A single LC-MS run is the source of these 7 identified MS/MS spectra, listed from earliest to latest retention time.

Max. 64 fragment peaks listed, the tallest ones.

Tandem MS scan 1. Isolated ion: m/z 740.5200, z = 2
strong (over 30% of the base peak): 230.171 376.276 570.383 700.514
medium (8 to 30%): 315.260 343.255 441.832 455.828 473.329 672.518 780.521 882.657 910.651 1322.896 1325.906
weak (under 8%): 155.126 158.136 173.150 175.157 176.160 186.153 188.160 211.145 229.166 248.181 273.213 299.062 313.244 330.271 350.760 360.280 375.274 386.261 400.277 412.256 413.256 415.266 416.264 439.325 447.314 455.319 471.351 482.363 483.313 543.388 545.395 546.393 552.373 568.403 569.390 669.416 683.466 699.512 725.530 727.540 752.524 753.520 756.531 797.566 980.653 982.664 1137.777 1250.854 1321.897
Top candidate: (tmt)-LK(tmt)PLPPK(tmt)
Chance of being right: 0.99
Other possibilities: nothing close
Formula: C63[13C]12H129N12[15N]3O14
Monoisotopic mass: 1479.0157 Da
Error: +6.6 ppm
Backbone bonds with an ion: 6 of 6
Protein: Titin (Ttn, A2ASS6)
Identified fragments: 211.145: int. PL | 230.171: tag ion | 315.260: a1 | 343.255: b1 | 376.276: y1 | 447.314: b4-NH3++ | 455.319: y2-H2O | 455.828: b4++ | 473.329: y2 | 552.373: y3-H2O | 568.403: int. K(tmt)PL | 569.390: y6++ | 570.383: y3 | 672.518: a2 | 683.466: y4 | 700.514: b2 | 780.521: y5 | 797.566: b3 | 882.657: a4 | 910.651: b4 | 1137.777: y6

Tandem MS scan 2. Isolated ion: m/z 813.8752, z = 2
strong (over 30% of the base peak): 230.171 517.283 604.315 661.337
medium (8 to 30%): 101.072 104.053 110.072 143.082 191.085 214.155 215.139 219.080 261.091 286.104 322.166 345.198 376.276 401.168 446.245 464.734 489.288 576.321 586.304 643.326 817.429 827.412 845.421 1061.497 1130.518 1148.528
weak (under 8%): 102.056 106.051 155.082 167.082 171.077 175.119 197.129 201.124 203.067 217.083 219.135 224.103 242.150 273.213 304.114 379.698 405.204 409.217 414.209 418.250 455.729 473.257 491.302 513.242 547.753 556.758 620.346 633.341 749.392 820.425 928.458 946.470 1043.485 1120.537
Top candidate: (tmt)-DTASGPSTDSMELS
Chance of being right: 0.99
Other possibilities: nothing close
Formula: C62[13C]4H108N15[15N]O29S
Monoisotopic mass: 1625.7293 Da
Error: +4.0 ppm
Backbone bonds with an ion: 11 of 13
Protein: Cullin-associated NEDD8-dissociated protein 2 (Cand2, Q6ZQ73)
Identified fragments: 102.056: imm. E | 104.053: imm. M | 106.051: y1 | 155.082: int. GP | 191.085: int. SM-CO | 201.124: y2-H2O | 203.067: int. DS | 217.083: int. TD | 219.080: int. SM | 219.135: y2 | 230.171: tag ion | 261.091: int. ME | 286.104: int. STD-H2O | 304.114: int. STD | 345.198: b1 | 401.168: int. PSTD | 418.250: a2 | 446.245: b2 | 489.288: a3 | 517.283: b3 | 576.321: a4 | 586.304: b4-H2O | 604.315: b4 | 633.341: a5 | 643.326: b5-H2O | 661.337: b5 | 817.429: a7 | 827.412: b7-H2O | 845.421: b7 | 928.458: b8-H2O | 946.470: b8 | 1043.485: b9-H2O | 1061.497: b9 | 1120.537: a10 | 1130.518: b10-H2O | 1148.528: b10

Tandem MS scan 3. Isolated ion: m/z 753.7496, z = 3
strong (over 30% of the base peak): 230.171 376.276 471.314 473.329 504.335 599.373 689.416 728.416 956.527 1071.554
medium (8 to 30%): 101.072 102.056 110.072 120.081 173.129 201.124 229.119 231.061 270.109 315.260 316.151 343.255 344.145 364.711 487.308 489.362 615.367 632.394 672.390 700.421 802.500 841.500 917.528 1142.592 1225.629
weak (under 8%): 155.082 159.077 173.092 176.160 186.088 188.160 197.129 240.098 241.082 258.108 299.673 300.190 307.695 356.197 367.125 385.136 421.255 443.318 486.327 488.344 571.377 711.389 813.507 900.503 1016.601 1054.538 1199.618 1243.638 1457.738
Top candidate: (tmt)-LQQELDDATVDLGQQK(tmt)
Chance of being right: 0.99
Other possibilities: nothing close
Formula: C91[13C]8H165N23[15N]2O34
Monoisotopic mass: 2258.2160 Da
Error: +4.9 ppm
Backbone bonds with an ion: 15 of 15
Protein: Myosin-14 (Myh14, Q6URW6)
Identified fragments: 101.072: imm. Q | 102.056: imm. E | 155.082: int. AT-H2O | 173.092: int. AT | 173.129: int. TV-CO | 186.088: int. GQ | 201.124: int. TV | 229.119: int. LD | 230.171: tag ion | 231.061: int. DD | 240.098: int. QE-H2O | 258.108: int. QE | 315.260: a1 | 316.151: int. TVD | 343.255: b1 | 344.145: int. LDD | 376.276: y1 | 443.318: a2 | 471.314: b2 | 486.327: y2-H2O | 487.308: y2-NH3 | 504.335: y2 | 571.377: a3 | 599.373: b3 | 615.367: y3-NH3 | 632.394: y3 | 672.390: y4-NH3 | 689.416: y4 | 700.421: a4 | 711.389: b4-NH3 | 728.416: b4 | 802.500: y5 | 813.507: a5 | 841.500: b5 | 900.503: y6-NH3 | 917.528: y6 | 956.527: b6 | 1016.601: y7 | 1071.554: b7 | 1142.592: b8 | 1225.629: b9-H2O | 1243.638: b9 | 1457.738: b11

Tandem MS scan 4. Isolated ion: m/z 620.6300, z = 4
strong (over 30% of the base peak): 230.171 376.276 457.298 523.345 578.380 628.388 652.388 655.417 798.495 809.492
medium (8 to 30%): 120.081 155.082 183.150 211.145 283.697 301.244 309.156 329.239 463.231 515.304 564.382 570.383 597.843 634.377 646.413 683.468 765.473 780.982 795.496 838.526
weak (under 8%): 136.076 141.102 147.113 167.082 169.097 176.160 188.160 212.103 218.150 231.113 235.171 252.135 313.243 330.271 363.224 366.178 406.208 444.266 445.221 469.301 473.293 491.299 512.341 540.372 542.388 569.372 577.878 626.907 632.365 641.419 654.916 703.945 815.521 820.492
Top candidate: (tmt)-VQILDK(tmt)PGPPGGPIEFK(tmt)
Chance of being right: 0.99
Other possibilities: nothing close
Formula: C108[13C]12H194N23[15N]3O29
Monoisotopic mass: 2478.4819 Da
Error: +3.6 ppm
Backbone bonds with an ion: 15 of 16
Protein: Titin (Ttn, A2ASS6)
Identified fragments: 120.081: imm. F | 155.082: int. PG | 183.150: int. PI-CO | 211.145: int. PI | 212.103: int. PGG | 230.171: tag ion | 252.135: int. PGP | 301.244: a1 | 309.156: int. GPPG | 329.239: b1 | 376.276: y1 | 406.208: int. PGPPG | 457.298: b2 | 463.231: int. PGPPGG | 473.293: int. DK(tmt) | 512.341: int. K(tmt)PG | 523.345: y2 | 542.388: a3 | 569.372: b6-H2O++ | 570.383: b3 | 578.380: b6++ | 626.907: b7++ | 634.377: y3-H2O | 646.413: b8-H2O++ | 652.388: y3 | 655.417: b8++ | 683.468: b4 | 703.945: b9++ | 765.473: y4 | 780.982: b11++ | 798.495: b5 | 809.492: b12++

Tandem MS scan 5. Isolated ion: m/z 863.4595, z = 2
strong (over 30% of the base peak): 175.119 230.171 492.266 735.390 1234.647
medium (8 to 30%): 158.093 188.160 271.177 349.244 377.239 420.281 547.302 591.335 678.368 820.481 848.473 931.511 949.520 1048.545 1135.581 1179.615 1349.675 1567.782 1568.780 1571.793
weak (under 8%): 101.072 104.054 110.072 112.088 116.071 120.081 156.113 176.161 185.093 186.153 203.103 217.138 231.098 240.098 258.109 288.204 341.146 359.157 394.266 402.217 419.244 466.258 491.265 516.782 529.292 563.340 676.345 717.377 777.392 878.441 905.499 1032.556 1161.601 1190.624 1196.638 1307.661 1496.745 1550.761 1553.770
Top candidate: (tmt)-FDVSGLTTEQMLR
Chance of being right: 0.99
Other possibilities: nothing close
Formula: C72[13C]4H125N18[15N]O24S
Monoisotopic mass: 1724.8970 Da
Error: +4.3 ppm
Backbone bonds with an ion: 12 of 12
Protein: Exopolyphosphatase PRUNE1 (Prune1, Q8BIW1)
Identified fragments: 101.072: imm. Q | 104.054: imm. M | 112.088: imm. R-NH3 | 120.081: imm. F | 158.093: y1-NH3 | 175.119: y1 | 185.093: int. TT-H2O | 203.103: int. TT | 230.171: tag ion | 231.098: int. TE | 240.098: int. EQ-H2O | 258.109: int. EQ | 271.177: y2-NH3 | 288.204: y2 | 341.146: int. TEQ-H2O | 349.244: a1 | 359.157: int. TEQ | 377.239: b1 | 402.217: y3-NH3 | 419.244: y3 | 492.266: b2 | 529.292: y4-H2O | 547.302: y4 | 563.340: a3 | 591.335: b3 | 676.345: y5 | 678.368: b4 | 717.377: b5-H2O | 735.390: b5 | 777.392: y6 | 820.481: a6 | 848.473: b6 | 878.441: y7 | 931.511: b7-H2O | 949.520: b7 | 1032.556: b8-H2O | 1048.545: y9 | 1135.581: y10 | 1161.601: b9-H2O | 1179.615: b9 | 1234.647: y11 | 1307.661: b10 | 1349.675: y12

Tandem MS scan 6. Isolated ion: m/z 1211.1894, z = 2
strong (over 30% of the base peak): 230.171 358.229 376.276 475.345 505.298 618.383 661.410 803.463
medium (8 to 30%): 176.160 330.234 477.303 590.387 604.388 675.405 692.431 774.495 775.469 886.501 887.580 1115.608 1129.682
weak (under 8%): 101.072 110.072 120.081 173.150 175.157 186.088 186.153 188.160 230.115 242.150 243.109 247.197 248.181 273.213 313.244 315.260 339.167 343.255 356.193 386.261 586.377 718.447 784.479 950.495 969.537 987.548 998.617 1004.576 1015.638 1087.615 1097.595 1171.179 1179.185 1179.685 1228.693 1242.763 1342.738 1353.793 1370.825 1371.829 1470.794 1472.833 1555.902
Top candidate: (tmt)-QFLGQM(ox)TQLNQLLGEVK(tmt)
Chance of being right: 0.99
Other possibilities: nothing close
Formula: C102[13C]8H183N25[15N]2O31S
Monoisotopic mass: 2420.3503 Da
Error: +5.8 ppm
Backbone bonds with an ion: 16 of 16
Protein: Thrombospondin-4 (Thbs4, Q9Z1T2)
Identified fragments: 101.072: imm. Q | 120.081: imm. F | 186.088: int. GQ | 230.115: int. TQ | 230.171: tag ion | 242.150: int. QL | 243.109: int. NQ | 330.234: a1 | 356.193: int. QLN | 358.229: b1 | 376.276: y1 | 475.345: y2 | 477.303: a2 | 505.298: b2 | 586.377: y3-H2O | 590.387: a3 | 604.388: y3 | 618.383: b3 | 661.410: y4 | 675.405: b4 | 774.495: y5 | 775.469: a5 | 803.463: b5 | 886.501: b6-CH4SO | 887.580: y6 | 950.495: b6 | 987.548: b7-CH4SO | 998.617: y7-NH3 | 1015.638: y7 | 1115.608: b8-CH4SO | 1129.682: y8 | 1179.185: prec-CH4SO++ | 1179.685: prec-CH4SO++ M+1 | 1228.693: b9-CH4SO | 1242.763: y9 | 1342.738: b10-CH4SO | 1353.793: y10-NH3 | 1370.825: y10 | 1371.829: y10 M+1 | 1470.794: b11-CH4SO

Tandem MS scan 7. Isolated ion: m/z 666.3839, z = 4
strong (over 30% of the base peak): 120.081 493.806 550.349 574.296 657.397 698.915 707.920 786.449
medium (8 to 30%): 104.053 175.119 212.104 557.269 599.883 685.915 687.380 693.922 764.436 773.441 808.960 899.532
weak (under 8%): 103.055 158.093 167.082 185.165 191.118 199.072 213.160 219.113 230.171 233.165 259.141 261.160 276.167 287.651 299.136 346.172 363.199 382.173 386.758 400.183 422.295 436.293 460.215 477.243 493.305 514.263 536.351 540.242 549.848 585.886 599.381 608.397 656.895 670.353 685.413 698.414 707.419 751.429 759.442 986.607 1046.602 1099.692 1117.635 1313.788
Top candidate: (tmt)-K(tmt)GQVDLVDTMAFLVIPNSTR
Chance of being right: 0.99
Other possibilities: nothing close
Formula: C113[13C]8H202N28[15N]2O34S
Monoisotopic mass: 2661.4930 Da
Error: +5.1 ppm
Backbone bonds with an ion: 17 of 19
Protein: Titin (Ttn, A2ASS6)
Identified fragments: 104.053: imm. M | 120.081: imm. F | 158.093: y1-NH3 | 175.119: y1 | 185.165: int. LV-CO | 191.118: int. AF-CO | 212.104: int. PN | 213.160: int. LV | 219.113: int. AF | 230.171: tag ion | 233.165: int. FL-CO | 259.141: y2-NH3 | 261.160: int. FL | 276.167: y2 | 287.651: y5++ | 299.136: int. PNS | 346.172: y3-NH3 | 363.199: y3 | 386.758: b3++ | 400.183: int. GQVD | 436.293: b4++ | 460.215: y4-NH3 | 477.243: y4 | 493.806: b5++ | 550.349: b6++ | 557.269: y5-NH3 | 574.296: y5 | 599.883: b7++ | 657.397: b8++ | 670.353: y6-NH3 | 687.380: y6 | 698.915: b9-H2O++ | 707.920: b9++ | 764.436: b10-H2O++ | 773.441: b10++ | 786.449: y7 | 808.960: b11++ | 899.532: y8 | 986.607: b5 | 1046.602: y9 | 1099.692: b6 | 1117.635: y10 | 1313.788: b8

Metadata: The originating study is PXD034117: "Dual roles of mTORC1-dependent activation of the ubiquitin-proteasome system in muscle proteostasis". In terms of species, the sample is from Mus musculus. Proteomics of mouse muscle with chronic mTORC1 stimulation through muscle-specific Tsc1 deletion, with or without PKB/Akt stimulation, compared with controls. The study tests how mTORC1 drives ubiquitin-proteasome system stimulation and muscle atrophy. Digestion: trypsin. Acquisition instrument: Q Exactive HF.